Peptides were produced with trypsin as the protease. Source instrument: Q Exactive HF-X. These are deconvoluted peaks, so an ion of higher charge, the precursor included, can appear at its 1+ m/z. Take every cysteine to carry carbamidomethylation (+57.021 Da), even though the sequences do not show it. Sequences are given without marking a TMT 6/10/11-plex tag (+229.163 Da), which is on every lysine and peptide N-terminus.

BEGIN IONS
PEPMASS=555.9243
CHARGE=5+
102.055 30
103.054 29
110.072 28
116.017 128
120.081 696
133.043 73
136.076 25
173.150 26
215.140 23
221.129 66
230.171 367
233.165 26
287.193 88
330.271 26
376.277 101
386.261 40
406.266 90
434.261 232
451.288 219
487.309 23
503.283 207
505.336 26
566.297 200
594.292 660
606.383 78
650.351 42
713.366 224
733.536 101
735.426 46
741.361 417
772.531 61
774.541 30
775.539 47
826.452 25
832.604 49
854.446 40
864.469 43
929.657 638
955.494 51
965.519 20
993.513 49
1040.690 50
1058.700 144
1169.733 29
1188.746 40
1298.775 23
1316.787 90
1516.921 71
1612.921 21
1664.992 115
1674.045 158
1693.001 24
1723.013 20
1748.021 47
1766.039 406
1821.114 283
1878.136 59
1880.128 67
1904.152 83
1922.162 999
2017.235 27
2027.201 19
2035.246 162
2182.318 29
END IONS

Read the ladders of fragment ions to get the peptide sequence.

In neutral form, the 5+ precursor at m/z 555.9243 has a mass of 2774.585 Da.

Beginning at water plus a proton (19.018), read the y ions from the C-terminus:
y1 376.277: +357.259 = K(+229.16)
y2 733.536: +357.259 = K(+229.16)
y3 832.604: +99.068 = V
y4 929.657: +97.053 = P
y5 1058.700: +129.043 = E
y7 1316.787: +258.087 = perhaps E + E
y8 1674.045: +357.258 = K(+229.16)
y9 1821.114: +147.069 = F
y10 1922.162: +101.048 = T
y11 2035.246: +113.084 = L/I
y12 2182.318: +147.072 = F
End of the y ladder to MH+: 593.27 = a stretch of undetermined residues

The b ladder begins at 1.007 (a proton) and is read from the N-terminus:
b1 287.193: +286.186 = G with the terminal +229.16
b2 434.261: +147.068 = F
b3 594.292: +160.031 = C(+57.02)
b4 741.361: +147.069 = F
b5 854.446: +113.085 = L/I
b6 955.494: +101.048 = T

Partial sequence: GFCFLTFK<258.087>EPVKK. Leu and Ile weigh the same, so both are written L.

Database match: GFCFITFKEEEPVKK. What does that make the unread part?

- EE: calculated 258.085, observed 258.087
Peptide mass: 2774.585 Da (calculated).

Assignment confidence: confident, 99%
Fragment assignments: 376.277 y1+; 733.536 y2+; 832.604 y3+; 929.657 y4+; 1058.700 y5+; 1316.787 y7+; 1674.045 y8+; 1821.114 y9+; 1922.162 y10+; 2035.246 y11+; 2182.318 y12+; 287.193 b1+; 434.261 b2+; 594.292 b3+; 741.361 b4+; 854.446 b5+; 955.494 b6+; 1040.690 y5-H2O+; 1169.733 y6-H2O+; 1298.775 y7-H2O+; 1904.152 y10-H2O+; 2017.235 y11-H2O+; 406.266 a2+; 566.297 a3+; 713.366 a4+; 826.452 a5+; 215.140 IT internal; 487.309 KE internal; 505.336 FK internal; 606.383 TFK internal; 735.426 TFKE internal; 102.055 Imm-E; 120.081 Imm-F; 133.043 Imm-C(cam); 230.171 tag ion